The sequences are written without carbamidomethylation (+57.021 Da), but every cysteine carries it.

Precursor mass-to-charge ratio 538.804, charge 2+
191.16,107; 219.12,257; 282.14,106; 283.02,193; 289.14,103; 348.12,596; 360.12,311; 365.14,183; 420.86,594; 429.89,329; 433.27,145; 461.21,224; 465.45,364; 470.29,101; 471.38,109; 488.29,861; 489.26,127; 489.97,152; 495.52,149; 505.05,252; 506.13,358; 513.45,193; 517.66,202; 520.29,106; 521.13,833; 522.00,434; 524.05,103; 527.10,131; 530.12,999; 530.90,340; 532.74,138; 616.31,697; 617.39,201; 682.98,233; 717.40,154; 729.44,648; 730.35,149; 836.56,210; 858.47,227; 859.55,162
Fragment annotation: 289.14: y2+, 360.12: y3+, 488.29: y4+, 616.31: y5+, 729.44: y6+, 365.14: y6++, 858.47: y7+, 429.89: y7++, 465.45: y8++, 219.12: b2+, 348.12: b3+, 461.21: b4+, 717.40: b6+, 191.16: a2+, 433.27: a4+, 530.12: precursor-H2O++, 489.26: y4+ isotope, 617.39: y5+ isotope, 730.35: y6+ isotope, 859.55: y7+ isotope
Call: FAELKQANR - 99%
Modifications: none | Formula: C47H77N15O14 | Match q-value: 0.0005 | Neutral mass: 1075.593 Da | Order taken from the database: N8-R9

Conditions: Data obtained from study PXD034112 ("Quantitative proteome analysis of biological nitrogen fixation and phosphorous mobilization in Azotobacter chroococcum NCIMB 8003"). Sample conditions: organism: Azotobacter chroococcum; strain: NCIMB 8003; material: cells. The protein sample was treated with trypsin for digestion. MS instrument: Orbitrap Fusion | fragmentation: CID. Expect fragment mass errors of up to 0.5 m/z.